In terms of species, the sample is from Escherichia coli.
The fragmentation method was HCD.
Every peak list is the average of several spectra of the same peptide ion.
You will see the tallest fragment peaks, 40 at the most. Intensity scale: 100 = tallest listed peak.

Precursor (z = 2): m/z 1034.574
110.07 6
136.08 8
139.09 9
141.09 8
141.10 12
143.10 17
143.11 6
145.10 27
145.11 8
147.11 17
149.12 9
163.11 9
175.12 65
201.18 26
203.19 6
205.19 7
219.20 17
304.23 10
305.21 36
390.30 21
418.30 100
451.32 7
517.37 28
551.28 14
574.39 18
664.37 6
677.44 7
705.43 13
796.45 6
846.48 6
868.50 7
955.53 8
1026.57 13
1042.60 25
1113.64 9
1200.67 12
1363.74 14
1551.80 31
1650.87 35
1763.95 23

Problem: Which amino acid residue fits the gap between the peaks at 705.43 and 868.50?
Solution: The distance between the peaks is 163.07, which fits the residue mass of tyrosine (Y), 163.06.

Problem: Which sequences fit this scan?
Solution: [iTRAQ8plex]-IVGMYSAPAGSTILIDR - 99%

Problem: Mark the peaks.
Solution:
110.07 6 ?
136.08 8 immonium Y
139.09 9 ?
141.09 8 ?
141.10 12 ?
143.10 17 ?
143.11 6 ?
145.10 27 ?
145.11 8 ?
147.11 17 ?
149.12 9 ?
163.11 9 ?
175.12 65 y1
201.18 26 ?
203.19 6 ?
205.19 7 ?
219.20 17 ?
304.23 10 ?
305.21 36 tag ion
390.30 21 a1
418.30 100 b1
451.32 7 ?
517.37 28 b2
551.28 14 ?
574.39 18 b3
664.37 6 ?
677.44 7 a4
705.43 13 b4
796.45 6 ?
846.48 6 ?
868.50 7 b5
955.53 8 b6
1026.57 13 b7
1042.60 25 y10
1113.64 9 y11
1200.67 12 y12
1363.74 14 y13
1551.80 31 y15
1650.87 35 y16
1763.95 23 ?

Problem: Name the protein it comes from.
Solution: Inducible lysine decarboxylase (cadA, P0A9H3), residues 226 to 242.